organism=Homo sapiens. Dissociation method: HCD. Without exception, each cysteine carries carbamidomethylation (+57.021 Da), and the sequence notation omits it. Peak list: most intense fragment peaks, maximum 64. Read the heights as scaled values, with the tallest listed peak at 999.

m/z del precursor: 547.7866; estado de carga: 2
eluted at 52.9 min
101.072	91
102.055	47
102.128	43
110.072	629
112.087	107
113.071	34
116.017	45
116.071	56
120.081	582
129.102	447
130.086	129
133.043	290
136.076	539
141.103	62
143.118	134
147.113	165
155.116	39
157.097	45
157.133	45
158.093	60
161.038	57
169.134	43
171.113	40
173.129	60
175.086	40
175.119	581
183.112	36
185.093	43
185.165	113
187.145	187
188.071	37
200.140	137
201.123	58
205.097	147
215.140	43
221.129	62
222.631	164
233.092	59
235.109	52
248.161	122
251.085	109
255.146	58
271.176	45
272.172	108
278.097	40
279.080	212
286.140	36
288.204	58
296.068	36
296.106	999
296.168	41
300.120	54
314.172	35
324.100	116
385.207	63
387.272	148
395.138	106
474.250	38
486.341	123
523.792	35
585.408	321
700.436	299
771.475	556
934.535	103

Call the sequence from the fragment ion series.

The precursor appears at m/z 547.7866 with charge 2+; its neutral mass is 1093.559 Da.

In the y series, reading runs from the C-terminus and begins at water plus a proton (19.018):
y1 175.119: +156.101 = R
y2 288.204: +113.085 = L/I
y3 387.272: +99.068 = V
y4 486.341: +99.069 = V
y5 585.408: +99.067 = V
y6 700.436: +115.028 = D
y7 771.475: +71.039 = A
y8 934.535: +163.060 = Y
What is left from the last y ion to MH+: 160.03 = C(+57.02)

b-ion series, N-terminus onward, starting at 1.007 (a proton):
b2 324.100: +323.093 = a gap that may be C(+57.02) + Y (this step gives no order)
b3 395.138: +71.038 = A

This spectrum was matched to CYADVVVLR, which has a computed mass of 1093.559 Da. The mass differences alone cannot distinguish L from I.

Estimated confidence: secure
Explained peaks:
112.087: R-NH3 immonium
133.043: a1
136.076: Y immonium
158.093: y1-NH3
175.119: y1
235.109: int(YA)
271.176: y2-NH3
286.140: int(ADV)
288.204: y2
296.106: a2
314.172: int(DVV)
324.100: b2
385.207: int(ADVV)
387.272: y3
395.138: b3
486.341: y4
585.408: y5
700.436: y6
771.475: y7
934.535: y8